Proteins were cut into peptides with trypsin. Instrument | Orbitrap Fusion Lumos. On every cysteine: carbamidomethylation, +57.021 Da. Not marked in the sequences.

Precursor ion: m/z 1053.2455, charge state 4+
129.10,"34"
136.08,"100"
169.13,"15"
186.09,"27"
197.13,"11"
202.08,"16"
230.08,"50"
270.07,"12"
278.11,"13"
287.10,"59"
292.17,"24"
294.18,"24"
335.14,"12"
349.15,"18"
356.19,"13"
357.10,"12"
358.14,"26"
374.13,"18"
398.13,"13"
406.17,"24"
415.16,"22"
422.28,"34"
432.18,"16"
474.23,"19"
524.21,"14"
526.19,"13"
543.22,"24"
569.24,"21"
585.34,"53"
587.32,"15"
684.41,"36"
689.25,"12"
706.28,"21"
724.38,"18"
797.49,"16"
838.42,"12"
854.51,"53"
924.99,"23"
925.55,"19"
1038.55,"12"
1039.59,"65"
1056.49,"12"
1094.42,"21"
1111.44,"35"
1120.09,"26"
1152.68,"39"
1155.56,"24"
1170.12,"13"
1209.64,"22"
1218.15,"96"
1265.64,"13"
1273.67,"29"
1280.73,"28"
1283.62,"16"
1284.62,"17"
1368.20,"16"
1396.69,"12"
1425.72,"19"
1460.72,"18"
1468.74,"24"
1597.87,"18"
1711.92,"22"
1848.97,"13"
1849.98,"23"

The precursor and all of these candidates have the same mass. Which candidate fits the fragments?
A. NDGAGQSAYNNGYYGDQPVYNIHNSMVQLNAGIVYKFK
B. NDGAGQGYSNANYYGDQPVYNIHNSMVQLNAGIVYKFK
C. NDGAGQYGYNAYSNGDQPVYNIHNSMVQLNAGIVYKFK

Final answer: C, NDGAGQYGYNAYSNGDQPVYNIHNSMVQLNAGIVYKFK. Matched b and y ion counts: 23 for A, 23 for B and 26 for C.

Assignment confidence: very high
Explained peaks: 129.10 = y1-H2O, 136.08 = imm(Y), 169.13 = int. PV-CO, 186.09 = int. GQ, 197.13 = int. PV, 202.08 = a2, 230.08 = b2, 270.07 = b3-NH3, 278.11 = int. YN, 287.10 = b3, 292.17 = int. YK, 294.18 = y2, 335.14 = int. GYN, 349.15 = int. GQY, 356.19 = int. QLN, 358.14 = b4, 374.13 = int. SNGD, 398.13 = b5-NH3, 406.17 = int. GQYG, 415.16 = b5, 422.28 = y3, 474.23 = int. PVYN, 526.19 = b6-NH3, 543.22 = b6, 585.34 = y4, 587.32 = int. PVYNI, 684.41 = y5, 689.25 = b7-NH3, 706.28 = b7, 724.38 = int. PVYNIH, 797.49 = y6, 854.51 = y7, 924.99 = y16 2+, 925.55 = y8, 1038.55 = y18 2+, 1039.59 = y9, 1094.42 = b11-NH3, 1111.44 = b11, 1120.09 = y19 2+, 1152.68 = y10, 1209.64 = y21-NH3 2+, 1218.15 = y21 2+, 1273.67 = y22-NH3 2+, 1280.73 = y11, 1368.20 = y24 2+, 1468.74 = y26 2+, 1597.87 = y14, 1711.92 = y15, 1848.97 = y16, 1849.98 = y16 iso1